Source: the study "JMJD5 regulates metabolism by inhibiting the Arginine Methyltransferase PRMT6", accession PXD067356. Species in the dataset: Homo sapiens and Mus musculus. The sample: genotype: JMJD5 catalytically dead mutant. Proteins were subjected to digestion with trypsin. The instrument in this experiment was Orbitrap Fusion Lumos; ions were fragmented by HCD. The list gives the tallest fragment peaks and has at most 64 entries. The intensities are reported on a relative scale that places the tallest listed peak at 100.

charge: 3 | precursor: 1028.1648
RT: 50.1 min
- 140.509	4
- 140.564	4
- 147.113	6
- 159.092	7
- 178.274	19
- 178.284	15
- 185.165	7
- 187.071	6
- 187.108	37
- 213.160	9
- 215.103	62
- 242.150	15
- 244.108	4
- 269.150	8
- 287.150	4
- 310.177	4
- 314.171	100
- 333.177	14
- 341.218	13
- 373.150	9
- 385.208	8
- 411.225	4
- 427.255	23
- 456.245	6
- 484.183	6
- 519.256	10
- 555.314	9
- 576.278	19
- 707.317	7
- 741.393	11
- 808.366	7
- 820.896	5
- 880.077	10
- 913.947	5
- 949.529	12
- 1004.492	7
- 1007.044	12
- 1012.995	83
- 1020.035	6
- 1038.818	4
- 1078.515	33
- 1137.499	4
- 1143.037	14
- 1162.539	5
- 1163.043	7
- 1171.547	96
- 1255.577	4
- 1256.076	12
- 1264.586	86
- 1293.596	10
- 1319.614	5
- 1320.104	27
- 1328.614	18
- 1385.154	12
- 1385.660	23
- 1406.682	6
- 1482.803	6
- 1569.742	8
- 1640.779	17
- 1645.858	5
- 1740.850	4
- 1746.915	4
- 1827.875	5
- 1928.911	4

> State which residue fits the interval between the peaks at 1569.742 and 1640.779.
The spacing comes out at 71.037. That corresponds to alanine (A), residue mass 71.037.

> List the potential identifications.
DVVLQWGEMPTSVAYIRSNQTMGWGEK 99%

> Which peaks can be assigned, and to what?
147.113 is y1, 159.092 is immonium W, 185.165 is internal VL-CO, 187.071 is internal GE, 187.108 is a2, 213.160 is internal VL, 215.103 is b2, 242.150 is internal LQ, 244.108 is internal WG, 314.171 is b3, 333.177 is y3, 341.218 is internal VLQ, 373.150 is internal WGE, 385.208 is internal PTSV, 427.255 is b4, 456.245 is internal PTSVA, 519.256 is y4, 555.314 is b5, 576.278 is y5, 707.317 is y6, 741.393 is b6, 808.366 is y7, 820.896 is y14^2+, 913.947 is y16^2+, 1004.492 is y18-NH3^2+, 1012.995 is y18^2+, 1078.515 is y19^2+, 1137.499 is y10, 1143.037 is y20^2+, 1162.539 is y21-H2O^2+, 1163.043 is y21-NH3^2+, 1171.547 is y21^2+, 1255.577 is y22-H2O^2+, 1256.076 is y22-NH3^2+, 1264.586 is y22^2+, 1293.596 is y11, 1319.614 is y23-H2O^2+, 1320.104 is y23-NH3^2+, 1328.614 is y23^2+, 1385.154 is y24^2+, 1385.660 is y24^2+ iso1, 1406.682 is y12, 1569.742 is y13, 1640.779 is y14

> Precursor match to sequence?
A theoretical m/z of 1028.1636 puts the error at +1.2 ppm.

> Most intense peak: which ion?
m/z 314.171 is b3: the first 3 residues (DVV), charge 1+.

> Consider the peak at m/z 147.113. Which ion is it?
The m/z 147.113 peak is y1, meaning the last residue (K), charge 1+.